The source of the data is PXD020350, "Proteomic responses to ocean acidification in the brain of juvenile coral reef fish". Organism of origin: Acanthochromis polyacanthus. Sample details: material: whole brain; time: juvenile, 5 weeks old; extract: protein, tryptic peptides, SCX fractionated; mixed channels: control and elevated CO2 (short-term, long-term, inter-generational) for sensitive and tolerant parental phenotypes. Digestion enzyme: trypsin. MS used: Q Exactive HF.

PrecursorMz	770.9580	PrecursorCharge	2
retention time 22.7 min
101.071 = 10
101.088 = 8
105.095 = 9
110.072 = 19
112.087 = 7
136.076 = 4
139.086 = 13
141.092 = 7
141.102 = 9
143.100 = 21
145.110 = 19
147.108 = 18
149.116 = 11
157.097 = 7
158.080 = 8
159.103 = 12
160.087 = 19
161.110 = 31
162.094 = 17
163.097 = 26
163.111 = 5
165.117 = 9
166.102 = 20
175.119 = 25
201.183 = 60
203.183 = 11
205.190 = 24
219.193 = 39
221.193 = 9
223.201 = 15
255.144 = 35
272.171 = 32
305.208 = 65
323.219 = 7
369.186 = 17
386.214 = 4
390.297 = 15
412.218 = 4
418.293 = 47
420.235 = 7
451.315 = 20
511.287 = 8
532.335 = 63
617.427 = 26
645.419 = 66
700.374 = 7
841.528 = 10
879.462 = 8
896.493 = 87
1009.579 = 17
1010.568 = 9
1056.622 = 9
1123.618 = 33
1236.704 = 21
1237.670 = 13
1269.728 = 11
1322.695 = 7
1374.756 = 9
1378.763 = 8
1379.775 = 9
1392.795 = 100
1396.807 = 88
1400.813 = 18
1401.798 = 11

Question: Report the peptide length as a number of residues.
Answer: 11 amino acid residues.

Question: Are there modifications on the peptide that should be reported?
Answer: Yes. Modification(s): an iTRAQ 8-plex tag on the N-terminus.

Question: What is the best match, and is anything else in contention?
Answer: {"[+304.2054]-LNIPVSQVNPR": "99%"}

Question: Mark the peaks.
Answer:
101.071 → Imm-Q
112.087 → Imm-R-NH3
175.119 → y1
255.144 → y2-NH3
272.171 → y2
369.186 → y3-NH3
386.214 → y3
390.297 → a1
412.218 → PVSQ internal
418.293 → b1
511.287 → PVSQV internal
532.335 → b2
617.427 → a3
645.419 → b3
700.374 → y6
879.462 → y8-NH3
896.493 → y8
1009.579 → y9
1056.622 → b7
1123.618 → y10
1269.728 → b9

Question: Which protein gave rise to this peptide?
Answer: Sodium/potassium-transporting ATPase subunit alpha (A0A3Q1FJW8), residues 647 to 657; the same sequence is also encoded elsewhere (other genes: 2).

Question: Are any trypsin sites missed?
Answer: No missed sites.